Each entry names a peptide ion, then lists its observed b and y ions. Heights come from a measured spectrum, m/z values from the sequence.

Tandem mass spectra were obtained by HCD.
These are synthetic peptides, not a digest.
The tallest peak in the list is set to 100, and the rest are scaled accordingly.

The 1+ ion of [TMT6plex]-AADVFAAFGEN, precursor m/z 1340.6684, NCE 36
1079.5723 (int. 1) "b9"
1022.5508 (int. 1) "b8"
875.4824 (int. 14) "b7"
804.4453 (int. 31) "b6"
733.4082 (int. 39) "b5"
586.3398 (int. 37) "b4"
487.2714 (int. 100) "b3"
372.2444 (int. 10) "b2"
301.2073 (int. 14) "b1"

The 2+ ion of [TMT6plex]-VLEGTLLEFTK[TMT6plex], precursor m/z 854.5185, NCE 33
1379.7983 (int. 57) "y10"
1332.7612 (int. 8) "b10"
1266.7142 (int. 37) "y9"
1231.7135 (int. 20) "b9"
1137.6716 (int. 55) "y8"
1084.6451 (int. 41) "b8"
1080.6503 (int. 15) "y7"
979.6025 (int. 28) "y6"
955.6025 (int. 40) "b7"
866.5185 (int. 44) "y5"
842.5185 (int. 48) "b6"
753.4344 (int. 53) "y4"
729.4344 (int. 43) "b5"
628.3867 (int. 18) "b4"
624.3918 (int. 46) "y3"
571.3653 (int. 71) "b3"
477.3234 (int. 42) "y2"
442.3227 (int. 44) "b2"
376.2757 (int. 56) "y1"
329.2386 (int. 100) "b1"

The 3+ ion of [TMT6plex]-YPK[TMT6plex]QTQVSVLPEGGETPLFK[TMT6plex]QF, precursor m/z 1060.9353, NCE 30
1691.9205 (int. 2) "y13"
1602.9619 (int. 5) "b10"
1578.8365 (int. 19) "y12"
1489.8779 (int. 3) "b9"
1481.7838 (int. 2) "y11"
1394.7861 (int. 2) "y21²⁺"
1390.8094 (int. 2) "b8"
1352.7412 (int. 4) "y10"
1303.7775 (int. 2) "b7"
1295.7197 (int. 2) "y9"
1238.6982 (int. 1) "y8"
1204.7090 (int. 1) "b6"
1109.6556 (int. 5) "y7"
1087.0989 (int. 5) "b16²⁺"
1036.5751 (int. 4) "b15²⁺"
1008.6080 (int. 19) "y6"
972.0538 (int. 1) "b14²⁺"
943.5430 (int. 2) "b13²⁺"
915.0323 (int. 6) "b12²⁺"
911.5552 (int. 2) "y5"
850.5110 (int. 1) "b11²⁺"
846.4639 (int. 5) "y13²⁺"
801.9846 (int. 100) "b10²⁺"
798.4711 (int. 6) "y4"
789.9219 (int. 19) "y12²⁺"
745.4426 (int. 71) "b9²⁺"
695.9084 (int. 46) "b8²⁺"
652.3923 (int. 22) "b7²⁺"
651.4027 (int. 6) "y3"
602.8582 (int. 13) "b6²⁺"
555.3315 (int. 1) "y7²⁺"
538.8289 (int. 2) "b5²⁺"
504.8076 (int. 4) "y6²⁺"
488.3050 (int. 2) "b4²⁺"
393.2336 (int. 10) "b1"

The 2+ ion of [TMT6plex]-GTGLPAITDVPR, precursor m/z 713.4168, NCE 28
1154.6619 (int. 11) "b10"
1139.6418 (int. 3) "y11"
1055.5934 (int. 56) "b9"
1038.5942 (int. 6) "y10"
981.5728 (int. 2) "y9"
940.5665 (int. 2) "b8"
868.4887 (int. 27) "y8"
839.5188 (int. 6) "b7"
726.4348 (int. 10) "b6"
587.3148 (int. 3) "y5"
558.3448 (int. 36) "b4"
486.2671 (int. 2) "y4"
445.2608 (int. 5) "b3"
388.2393 (int. 6) "b2"
371.2401 (int. 100) "y3"
287.1917 (int. 4) "b1"
272.1717 (int. 19) "y2"
175.1190 (int. 7) "y1"

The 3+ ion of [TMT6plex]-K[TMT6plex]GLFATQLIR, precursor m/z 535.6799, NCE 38
1204.7454 (int. 2) "b7"
1076.6869 (int. 2) "b6"
1018.6044 (int. 13) "y9"
975.6392 (int. 2) "b5"
961.5829 (int. 3) "y8"
904.6021 (int. 2) "b4"
848.4988 (int. 18) "y7"
757.5336 (int. 2) "b3"
715.9604 (int. 11) "b9²⁺"
701.4304 (int. 17) "y6"
659.4184 (int. 30) "b8²⁺"
644.4496 (int. 1) "b2"
630.3933 (int. 12) "y5"
602.8763 (int. 100) "b7²⁺"
587.4281 (int. 3) "b1"
538.8470 (int. 48) "b6²⁺"
529.3456 (int. 10) "y4"
488.3232 (int. 42) "b5²⁺"
452.8047 (int. 34) "b4²⁺"
401.2871 (int. 7) "y3"
379.2704 (int. 39) "b3²⁺"
322.7284 (int. 21) "b2²⁺"
294.2177 (int. 13) "b1²⁺"
288.2030 (int. 7) "y2"
175.1190 (int. 93) "y1"